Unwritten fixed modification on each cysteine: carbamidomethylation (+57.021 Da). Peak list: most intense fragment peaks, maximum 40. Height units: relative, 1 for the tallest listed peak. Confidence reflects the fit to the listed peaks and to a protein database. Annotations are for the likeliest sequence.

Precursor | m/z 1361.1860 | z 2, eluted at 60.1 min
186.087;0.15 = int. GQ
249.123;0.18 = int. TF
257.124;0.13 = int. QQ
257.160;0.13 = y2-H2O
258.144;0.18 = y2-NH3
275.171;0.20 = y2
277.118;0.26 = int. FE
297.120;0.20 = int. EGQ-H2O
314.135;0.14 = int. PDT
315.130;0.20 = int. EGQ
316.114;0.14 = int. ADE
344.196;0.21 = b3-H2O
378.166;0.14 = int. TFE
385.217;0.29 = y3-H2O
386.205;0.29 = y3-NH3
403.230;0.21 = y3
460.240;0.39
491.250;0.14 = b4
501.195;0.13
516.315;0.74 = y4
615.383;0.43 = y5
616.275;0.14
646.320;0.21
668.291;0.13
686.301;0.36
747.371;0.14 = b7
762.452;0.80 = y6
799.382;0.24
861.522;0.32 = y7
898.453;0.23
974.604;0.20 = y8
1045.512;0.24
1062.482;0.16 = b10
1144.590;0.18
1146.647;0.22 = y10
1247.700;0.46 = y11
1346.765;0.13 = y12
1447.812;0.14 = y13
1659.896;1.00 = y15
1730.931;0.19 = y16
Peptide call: ITFEGQADEAPDTVTGDIVFVLQQK
Confidence: 99%
Lower-ranked matches: none found
PTMs: none; Calculated mass: 2720.3545 Da; Bond coverage: 15 of 24; Order not shown by the fragments: I1-E4, G5-A7, D8-E9, P11-D12, G16-D17, Q24-K25

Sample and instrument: Source species: Arabidopsis thaliana. Experimental condition: material: whole seedlings; time: 11 days old. Proteolytic enzyme: trypsin. How were the spectra acquired? On Orbitrap Fusion Lumos, using HCD.